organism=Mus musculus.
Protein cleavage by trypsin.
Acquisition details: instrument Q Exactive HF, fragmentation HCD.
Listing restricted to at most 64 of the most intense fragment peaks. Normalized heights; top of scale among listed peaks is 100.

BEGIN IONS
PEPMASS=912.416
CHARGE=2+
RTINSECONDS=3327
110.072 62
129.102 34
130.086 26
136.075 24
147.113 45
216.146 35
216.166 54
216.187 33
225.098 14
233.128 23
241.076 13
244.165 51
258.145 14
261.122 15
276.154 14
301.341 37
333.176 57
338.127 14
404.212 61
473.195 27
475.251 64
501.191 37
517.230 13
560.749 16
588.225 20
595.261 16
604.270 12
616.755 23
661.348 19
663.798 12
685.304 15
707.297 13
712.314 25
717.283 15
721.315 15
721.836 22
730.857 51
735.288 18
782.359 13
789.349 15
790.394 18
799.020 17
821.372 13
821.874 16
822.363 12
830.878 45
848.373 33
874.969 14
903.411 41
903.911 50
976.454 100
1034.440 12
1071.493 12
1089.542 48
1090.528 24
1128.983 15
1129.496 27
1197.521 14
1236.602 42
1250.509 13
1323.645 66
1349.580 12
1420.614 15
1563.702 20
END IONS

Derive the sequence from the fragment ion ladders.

The 2+ precursor at m/z 912.416 corresponds to a neutral mass of 1822.817 Da.

y series from the C-terminal end, starting value H2O + H+ (19.018):
y1 147.113: +128.095 = K
y2 276.154: +129.041 = E
y3 333.176: +57.022 = G
y4 404.212: +71.036 = A
y5 475.251: +71.039 = A
y 661.348: +186.097 = a mass that would fit W, or S + V
y 790.394: +129.046 = E
y 976.454: +186.060 = a mass that would fit W, or A + D, or E + G
y 1089.542: +113.088 = L/I
y 1236.602: +147.060 = F
y 1323.645: +87.043 = S
y 1563.702: +240.057 = a mass that would fit C + H
From the end of the y ladder to the whole peptide (MH+): 260.12 = a mass that would fit L/I + M(+15.99), or P + Y

b series (read from the N-terminus; start 1.007, a proton):
b2 261.122: +260.115 = a mass that would fit L/I + M(+15.99), or P + Y
b4 501.191: +240.069 = a mass that would fit C + H
b5 588.225: +87.034 = S
b6 735.288: +147.063 = F
b7 848.373: +113.085 = L/I
b 1034.440: +186.067 = a mass that would fit W, or A + D, or E + G
b 1250.509: +216.069 = a mass that would fit D + T, or E + S
b 1349.580: +99.071 = V
b 1420.614: +71.034 = A

Given the precursor mass, the b ion at 1250.509 and the y ion at 661.348 break bonds that are 87.02 apart: S

So far the sequence reads [260.115 Da][240.069 Da]SFL[186.067 Da]ESVAAGEK, with masses in place of the unread parts. L = Leu or Ile.

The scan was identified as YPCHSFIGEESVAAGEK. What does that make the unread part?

The gap of 260.115 is YP, calculated 260.116.
The gap of 240.069 is CH, calculated 240.068.
The gap of 186.067 is GE, calculated 186.064.
Calculated mass 1822.820 Da; observed 1822.817 Da.

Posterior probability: 99%
Marked peaks: y1 = 147.113, y2 = 276.154, y3 = 333.176, y4 = 404.212, y5 = 475.251, y7 = 661.348, y8 = 790.394, y10 = 976.454, y11 = 1089.542, y12 = 1236.602, y13 = 1323.645, y14²⁺ = 730.857, y15 = 1563.702, y15²⁺ = 782.359, y16²⁺ = 830.878, b2 = 261.122, b4 = 501.191, b5 = 588.225, b6 = 735.288, b7 = 848.373, b9 = 1034.440, b11 = 1250.509, b12 = 1349.580, b13 = 1420.614, y1-H2O = 129.102, y1-NH3 = 130.086, y2-H2O = 258.145, y14-H2O²⁺ = 721.836, y16-H2O²⁺ = 821.874, y16-NH3²⁺ = 822.363, b6-H2O = 717.283, b11-H2O²⁺ = 616.755, a2 = 233.128, a4 = 473.195, a6 = 707.297, precursor-H2O²⁺ = 903.411, precursor-NH3²⁺ = 903.911, internal HS = 225.098, internal CH = 241.076, internal PCH = 338.127, immonium H = 110.072, immonium Y = 136.075